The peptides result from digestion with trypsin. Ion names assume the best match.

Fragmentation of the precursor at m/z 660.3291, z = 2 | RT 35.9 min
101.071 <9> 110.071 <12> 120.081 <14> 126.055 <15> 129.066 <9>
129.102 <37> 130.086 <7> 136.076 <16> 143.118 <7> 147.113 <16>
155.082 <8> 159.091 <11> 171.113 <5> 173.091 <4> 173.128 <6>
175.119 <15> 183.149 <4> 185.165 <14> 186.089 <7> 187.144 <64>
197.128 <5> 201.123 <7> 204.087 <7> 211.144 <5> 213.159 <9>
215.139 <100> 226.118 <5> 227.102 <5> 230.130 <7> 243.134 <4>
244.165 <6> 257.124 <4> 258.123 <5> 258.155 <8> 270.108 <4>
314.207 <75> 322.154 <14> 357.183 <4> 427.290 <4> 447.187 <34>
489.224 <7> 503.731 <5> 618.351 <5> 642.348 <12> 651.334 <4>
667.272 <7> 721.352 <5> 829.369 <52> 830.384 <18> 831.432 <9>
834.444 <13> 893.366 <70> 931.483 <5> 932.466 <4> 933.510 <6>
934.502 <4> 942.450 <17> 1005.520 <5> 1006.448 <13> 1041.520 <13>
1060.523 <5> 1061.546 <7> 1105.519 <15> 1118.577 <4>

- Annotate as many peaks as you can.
  175.119: y1 | 183.149: int LP-CO | 185.165: int IV-CO | 187.144: a2 | 197.128: b2-H2O | 211.144: int LP | 213.159: int IV | 215.139: b2 | 227.102: int PE | 258.155: y2-CH4SO | 314.207: b3 | 322.154: y2 | 427.290: b4 | 447.187: y7^2 | 503.731: y8^2 | 667.272: y5 | 829.369: y7-CH4SO | 893.366: y7 | 942.450: y8-CH4SO | 1006.448: y8 | 1041.520: y9-CH4SO | 1105.519: y9

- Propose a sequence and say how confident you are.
  TIVLPETEDM(ox)R
Est. probability: 0.99
Runners-up: -
Likely also present: GAAGGAVLC(cam)AETLK (2+), giving 129.066: b2 | 147.113: y1 | 257.124: b4 | 721.352: y6 | 834.444: y7 | 933.510: y8